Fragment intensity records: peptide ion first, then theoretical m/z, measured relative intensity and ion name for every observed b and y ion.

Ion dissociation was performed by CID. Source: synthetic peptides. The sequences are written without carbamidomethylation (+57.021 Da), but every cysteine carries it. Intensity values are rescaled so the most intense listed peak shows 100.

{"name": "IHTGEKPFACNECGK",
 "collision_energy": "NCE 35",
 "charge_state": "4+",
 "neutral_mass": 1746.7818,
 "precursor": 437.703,
 "peak_mz": [767.28, 763.41, 749.33, 692.82, 670.29, 666.36, 628.30, 607.25, 605.77, 571.28, 545.57, 541.72, 538.26, 534.57, 515.56, 499.89, 493.21, 493.20, 491.26, 466.20, 462.22, 455.74, 419.66, 419.20, 409.22, 404.18, 384.14, 381.19, 364.16, 352.20, 333.68, 327.84, 304.16, 304.13, 269.63, 251.15, 247.11, 205.11, 204.13, 182.59, 147.11],
 "rel_int": [1, 1, 1, 7, 1, 1, 37, 34, 2, 37, 2, 5, 7, 5, 8, 41, 29, 29, 91, 1, 100, 46, 16, 29, 4, 7, 8, 63, 61, 1, 15, 27, 8, 8, 3, 6, 3, 1, 10, 1, 4],
 "ion": ["y6", "b7", "y13(2+)", "b12(2+)", "y11(2+)", "b6", "b11(2+)", "y5", "y10(2+)", "b10(2+)", "y14(3+)", "y9(2+)", "b5", "b14(3+)", "b13(3+)", "y13(3+)", "y4", "y8(2+)", "b9(2+)", "y12(3+)", "b12(3+)", "b8(2+)", "y7(2+)", "b11(3+)", "b4", "y10(3+)", "y6(2+)", "b10(3+)", "y3", "b3", "b6(2+)", "b9(3+)", "b8(3+)", "y5(2+)", "b5(2+)", "b2", "y4(2+)", "b4(2+)", "y2", "y3(2+)", "y1"]}

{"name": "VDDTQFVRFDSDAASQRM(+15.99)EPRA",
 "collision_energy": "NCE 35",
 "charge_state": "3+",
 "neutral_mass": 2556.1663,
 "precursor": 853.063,
 "peak_mz": [1851.88, 1782.79, 1654.73, 1567.70, 1496.67, 1425.63, 1334.61, 1310.60, 1247.58, 1234.57, 1229.56, 1223.57, 1172.04, 1156.52, 1114.53, 1108.54, 1107.99, 1064.01, 1061.52, 1043.47, 990.48, 969.95, 961.47, 926.44, 903.45, 891.90, 827.87, 805.37, 798.86, 784.35, 748.84, 725.32, 713.32, 706.30, 667.81, 624.29, 619.29, 612.29, 566.78, 559.24, 531.26, 495.74, 481.24, 472.25, 452.23, 431.18, 388.20, 343.21, 330.13, 310.15],
 "rel_int": [1, 1, 1, 1, 1, 34, 1, 1, 1, 1, 1, 23, 1, 1, 1, 100, 100, 1, 2, 3, 1, 7, 2, 2, 1, 1, 3, 3, 5, 4, 2, 2, 2, 1, 28, 1, 2, 1, 55, 2, 4, 1, 1, 1, 1, 1, 1, 47, 1, 1],
 "ion": ["y16", "b16", "b15", "b14", "b13", "b12", "y12", "b11", "y11", "b21(2+)", "y21(2+)", "b10", "y20(2+)", "b20(2+)", "y19(2+)", "b9", "b19(2+)", "y18(2+)", "y9", "b18(2+)", "y8", "b17(2+)", "b8", "y16(2+)", "y7", "b16(2+)", "b15(2+)", "b7", "y14(2+)", "b14(2+)", "b13(2+)", "y13(2+)", "b12(2+)", "b6", "y12(2+)", "y11(2+)", "y5", "b10(2+)", "y10(2+)", "b5", "y9(2+)", "y8(2+)", "b8(2+)", "y4", "y7(2+)", "b4", "y6(2+)", "y3", "b3", "y5(2+)"]}

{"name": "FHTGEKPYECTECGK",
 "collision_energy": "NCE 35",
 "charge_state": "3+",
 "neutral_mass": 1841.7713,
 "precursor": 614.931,
 "peak_mz": [1271.54, 1249.53, 1143.44, 1089.50, 1046.39, 960.46, 883.33, 848.84, 820.33, 797.39, 779.83, 754.29, 740.31, 729.31, 700.79, 700.34, 675.79, 636.27, 625.27, 594.26, 572.25, 572.23, 545.25, 523.70, 493.21, 480.73, 443.20, 442.17, 399.20, 386.18, 377.65, 364.16, 285.13, 222.11, 204.13],
 "rel_int": [1, 1, 5, 1, 1, 1, 3, 4, 1, 1, 100, 5, 3, 35, 2, 2, 1, 5, 1, 6, 9, 9, 2, 1, 1, 1, 1, 1, 1, 5, 1, 5, 41, 1, 1],
 "ion": ["y10", "b10", "y9", "b9", "y8", "b8", "y7", "b14(2+)", "b13(2+)", "b7", "y13(2+)", "y6", "b12(2+)", "y12(2+)", "y11(2+)", "b6", "b11(2+)", "y10(2+)", "b10(2+)", "y5", "b5", "y9(2+)", "b9(2+)", "y8(2+)", "y4", "b8(2+)", "b4", "y7(2+)", "b7(2+)", "b3", "y6(2+)", "y3", "b2", "b4(2+)", "y2"]}

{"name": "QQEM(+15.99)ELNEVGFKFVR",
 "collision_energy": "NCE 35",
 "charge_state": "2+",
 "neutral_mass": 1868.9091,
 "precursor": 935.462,
 "peak_mz": [1741.86, 1695.80, 1613.80, 1596.74, 1484.76, 1449.67, 1337.72, 1321.57, 1208.68, 1174.50, 1117.48, 1095.59, 1018.41, 981.55, 889.37, 871.43, 852.51, 807.40, 775.33, 753.44, 742.88, 725.34, 696.42, 669.36, 662.24, 604.84, 549.35, 548.30, 533.20, 491.28, 421.26, 386.17, 274.19],
 "rel_int": [1, 9, 10, 3, 9, 5, 14, 8, 31, 2, 14, 51, 7, 28, 10, 59, 56, 29, 12, 100, 20, 5, 16, 5, 3, 4, 30, 2, 4, 2, 34, 3, 3],
 "ion": ["y14", "b14", "y13", "b13", "y12", "b12", "y11", "b11", "y10", "b10", "b9", "y9", "b8", "y8", "b7", "y14(2+)", "y7", "y13(2+)", "b6", "y6", "y12(2+)", "b12(2+)", "y5", "y11(2+)", "b5", "y10(2+)", "y4", "y9(2+)", "b4", "y8(2+)", "y3", "b3", "y2"]}

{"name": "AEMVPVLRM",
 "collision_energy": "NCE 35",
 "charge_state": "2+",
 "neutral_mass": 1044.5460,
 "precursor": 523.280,
 "peak_mz": [896.50, 845.47, 740.40, 714.43, 627.32, 615.36, 528.25, 518.31, 487.76, 448.75, 431.20, 423.24, 419.24, 357.72, 332.13, 308.19, 306.16, 201.09, 150.06],
 "rel_int": [2, 10, 3, 8, 1, 100, 1, 1, 1, 10, 50, 3, 2, 1, 17, 2, 3, 6, 1],
 "ion": ["b8", "y7", "b7", "y6", "b6", "y5", "b5", "y4", "y8(2+)", "b8(2+)", "b4", "y7(2+)", "y3", "y6(2+)", "b3", "y5(2+)", "y2", "b2", "y1"]}

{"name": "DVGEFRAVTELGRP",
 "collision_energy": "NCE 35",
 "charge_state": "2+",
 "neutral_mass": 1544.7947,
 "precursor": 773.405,
 "peak_mz": [1430.78, 1430.74, 1274.69, 1274.64, 1217.62, 1104.53, 998.57, 975.49, 874.44, 842.47, 775.37, 715.89, 715.87, 704.34, 672.37, 666.36, 637.85, 637.82, 609.31, 573.32, 571.32, 552.77, 548.24, 499.79, 442.28, 437.72, 401.17, 388.19, 329.19, 272.17, 272.12],
 "rel_int": [1, 1, 1, 1, 2, 9, 1, 1, 2, 5, 1, 100, 100, 2, 3, 3, 1, 1, 1, 17, 1, 1, 1, 1, 8, 1, 1, 1, 1, 1, 1],
 "ion": ["y13", "b13", "y11", "b12", "b11", "b10", "y9", "b9", "b8", "y8", "b7", "y13(2+)", "b13(2+)", "b6", "y6", "y12(2+)", "y11(2+)", "b12(2+)", "b11(2+)", "y10(2+)", "y5", "b10(2+)", "b5", "y9(2+)", "y4", "b8(2+)", "b4", "b7(2+)", "y3", "y2", "b3"]}

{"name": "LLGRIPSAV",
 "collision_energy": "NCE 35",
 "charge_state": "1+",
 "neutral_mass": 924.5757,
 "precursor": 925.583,
 "peak_mz": [812.50, 808.50, 737.47, 699.41, 650.43, 642.39, 553.38, 486.29, 440.30, 373.21, 284.20, 276.16],
 "rel_int": [4, 40, 6, 12, 1, 6, 35, 8, 100, 27, 2, 1],
 "ion": ["y8", "b8", "b7", "y7", "b6", "y6", "b5", "y5", "b4", "y4", "b3", "y3"]}

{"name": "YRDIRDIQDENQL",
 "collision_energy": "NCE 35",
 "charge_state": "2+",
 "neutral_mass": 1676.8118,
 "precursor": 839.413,
 "peak_mz": [1546.72, 1514.76, 1418.67, 1358.65, 1304.62, 1243.63, 1175.58, 1130.54, 1060.55, 974.44, 932.49, 859.42, 819.41, 773.87, 757.88, 746.33, 709.84, 704.38, 652.82, 618.27, 588.29, 548.28, 530.78, 503.25, 466.75, 435.20, 410.21, 374.20, 320.17, 260.16],
 "rel_int": [1, 1, 1, 6, 1, 52, 12, 5, 2, 1, 3, 5, 20, 10, 2, 2, 7, 5, 19, 1, 100, 3, 6, 1, 2, 38, 8, 2, 5, 1],
 "ion": ["b12", "y12", "b11", "y11", "b10", "y10", "b9", "y9", "b8", "y8", "b7", "y7", "b6", "b12(2+)", "y12(2+)", "y6", "b11(2+)", "b5", "b10(2+)", "y5", "b9(2+)", "b4", "b8(2+)", "y4", "b7(2+)", "b3", "b6(2+)", "y3", "b2", "y2"]}